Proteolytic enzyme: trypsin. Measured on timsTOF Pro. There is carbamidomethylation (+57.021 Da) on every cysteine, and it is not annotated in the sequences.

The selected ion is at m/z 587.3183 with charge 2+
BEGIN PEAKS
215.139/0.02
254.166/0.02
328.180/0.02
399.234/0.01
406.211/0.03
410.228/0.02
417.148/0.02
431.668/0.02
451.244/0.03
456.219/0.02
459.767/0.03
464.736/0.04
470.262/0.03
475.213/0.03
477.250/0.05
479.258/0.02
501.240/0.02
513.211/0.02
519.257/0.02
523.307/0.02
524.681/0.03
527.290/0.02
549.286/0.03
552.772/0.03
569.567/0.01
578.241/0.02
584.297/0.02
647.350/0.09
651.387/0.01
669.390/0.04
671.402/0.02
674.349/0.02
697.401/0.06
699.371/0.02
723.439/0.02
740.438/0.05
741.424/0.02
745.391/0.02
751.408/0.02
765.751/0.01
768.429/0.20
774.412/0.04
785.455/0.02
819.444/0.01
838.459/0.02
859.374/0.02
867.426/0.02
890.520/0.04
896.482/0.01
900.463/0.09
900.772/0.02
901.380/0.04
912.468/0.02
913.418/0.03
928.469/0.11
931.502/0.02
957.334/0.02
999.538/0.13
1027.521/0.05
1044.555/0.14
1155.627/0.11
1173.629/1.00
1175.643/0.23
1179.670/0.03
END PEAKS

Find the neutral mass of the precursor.
1172.622 Da, found by subtracting 1.00728 from the m/z and multiplying the difference by 2.

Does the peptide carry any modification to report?
No modifications to list.

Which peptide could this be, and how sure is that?
EIRQGIACVK
Probability: 99%

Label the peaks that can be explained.
b7 = 768.429, a9 = 999.538, b8 = 928.469, y6 = 647.350, b6 = 697.401, y4 = 477.250, a7 = 740.438, b9 = 1027.521, b8++ = 464.736, y3 = 406.211, b4 = 527.290, y8 = 931.502, b7-NH3 = 751.408, b8-NH3++ = 456.219, a2 = 215.139, b3 = 399.234

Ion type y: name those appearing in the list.
y3, y4, y6 and y8.

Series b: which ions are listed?
b3, b4, b6, b7, b8 and b9.

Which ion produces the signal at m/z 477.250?
The signal at m/z 477.250 corresponds to y4, namely the last 4 residues (ACVK), charge 1+.

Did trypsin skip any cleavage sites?
After R3; 1 in total.